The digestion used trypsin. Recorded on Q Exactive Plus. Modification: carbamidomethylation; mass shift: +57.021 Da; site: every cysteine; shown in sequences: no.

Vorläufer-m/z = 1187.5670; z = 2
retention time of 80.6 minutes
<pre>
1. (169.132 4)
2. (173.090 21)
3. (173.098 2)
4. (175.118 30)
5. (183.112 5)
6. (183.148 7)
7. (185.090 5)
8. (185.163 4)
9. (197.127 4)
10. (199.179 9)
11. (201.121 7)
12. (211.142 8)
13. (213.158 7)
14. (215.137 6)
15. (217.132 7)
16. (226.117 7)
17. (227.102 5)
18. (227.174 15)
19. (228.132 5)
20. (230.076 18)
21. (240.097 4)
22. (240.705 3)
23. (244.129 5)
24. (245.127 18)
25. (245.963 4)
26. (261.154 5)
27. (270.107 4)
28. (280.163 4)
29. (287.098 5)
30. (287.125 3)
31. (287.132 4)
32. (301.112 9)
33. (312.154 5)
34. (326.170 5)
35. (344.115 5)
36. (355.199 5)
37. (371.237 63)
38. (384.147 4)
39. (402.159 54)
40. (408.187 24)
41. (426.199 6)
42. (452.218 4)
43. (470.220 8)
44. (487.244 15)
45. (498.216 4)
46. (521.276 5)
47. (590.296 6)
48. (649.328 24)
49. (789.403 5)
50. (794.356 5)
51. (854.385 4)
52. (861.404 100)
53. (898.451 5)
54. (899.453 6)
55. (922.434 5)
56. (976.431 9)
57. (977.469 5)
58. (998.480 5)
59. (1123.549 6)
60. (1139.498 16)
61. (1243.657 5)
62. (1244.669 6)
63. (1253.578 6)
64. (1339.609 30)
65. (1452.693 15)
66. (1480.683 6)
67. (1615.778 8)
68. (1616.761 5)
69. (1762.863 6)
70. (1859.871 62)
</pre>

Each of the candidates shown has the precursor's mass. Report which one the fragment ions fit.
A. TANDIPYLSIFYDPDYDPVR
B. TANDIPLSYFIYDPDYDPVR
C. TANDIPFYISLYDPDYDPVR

Pick C, TANDIPFYISLYDPDYDPVR. b and y ions matched to peaks: 11 for A, 11 for B and 14 for C.

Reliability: 99%
Identified fragments: 169.132 is internal-PV-CO; 173.090 is b2; 175.118 is y1; 183.112 is internal-IS-H2O; 183.148 is internal-IP-CO; 197.127 is internal-PV; 201.121 is internal-IS; 211.142 is internal-IP; 217.132 is internal-PF-CO; 230.076 is internal-ND; 245.127 is internal-PF; 270.107 is b3-NH3; 287.132 is b3; 301.112 is internal-AND; 312.154 is internal-DPV; 326.170 is internal-DIP; 371.237 is y3; 384.147 is b4-H2O; 402.159 is b4; 408.187 is internal-PFY; 498.216 is b5-NH3; 521.276 is internal-IPFY; 649.328 is y5; 861.404 is y7; 922.434 is b8; 976.431 is y8; 1139.498 is y9; 1339.609 is y11; 1452.693 is y12; 1615.778 is y13; 1859.871 is y15